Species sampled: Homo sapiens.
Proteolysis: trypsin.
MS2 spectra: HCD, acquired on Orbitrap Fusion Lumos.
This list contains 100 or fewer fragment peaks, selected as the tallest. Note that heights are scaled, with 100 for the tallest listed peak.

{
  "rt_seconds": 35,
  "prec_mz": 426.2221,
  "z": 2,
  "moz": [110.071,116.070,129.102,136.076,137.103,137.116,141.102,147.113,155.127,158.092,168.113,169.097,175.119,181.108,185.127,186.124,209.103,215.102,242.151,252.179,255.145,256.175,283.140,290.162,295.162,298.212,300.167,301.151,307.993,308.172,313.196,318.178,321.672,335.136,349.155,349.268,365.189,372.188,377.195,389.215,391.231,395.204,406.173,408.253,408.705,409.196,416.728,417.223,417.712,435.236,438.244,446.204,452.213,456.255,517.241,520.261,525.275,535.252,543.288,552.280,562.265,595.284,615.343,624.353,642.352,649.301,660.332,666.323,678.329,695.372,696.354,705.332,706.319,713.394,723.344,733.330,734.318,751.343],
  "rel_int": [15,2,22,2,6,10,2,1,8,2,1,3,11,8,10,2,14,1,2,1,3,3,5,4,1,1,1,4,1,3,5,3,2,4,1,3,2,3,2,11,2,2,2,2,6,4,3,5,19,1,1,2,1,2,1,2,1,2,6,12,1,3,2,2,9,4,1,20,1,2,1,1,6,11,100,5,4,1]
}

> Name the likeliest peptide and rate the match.
KGNYAE[Methyl]R
Probability correct: 90%

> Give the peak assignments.
136.08 [imm Y], 158.09 [y1-NH3], 168.11 [b2-H2O], 169.10 [b2-NH3], 175.12 [y1], 186.12 [b2], 215.10 [int(AE[Methyl])], 283.14 [b3-NH3], 300.17 [b3], 301.15 [y2-NH3], 318.18 [y2], 335.14 [int(GNY)], 372.19 [y3-NH3], 389.22 [y3], 406.17 [int(GNYA)], 417.71 [prec-NH3 2+], 446.20 [b4-NH3], 517.24 [b5-NH3], 535.25 [y4-NH3], 552.28 [y4], 649.30 [y5-NH3], 666.32 [y5], 705.33 [y6-H2O], 706.32 [y6-NH3], 723.34 [y6]

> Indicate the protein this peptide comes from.
Histone H2A type 1-A (H2AC1, Q96QV6), residues 37 to 43; it is shared, with other genes numbering 8.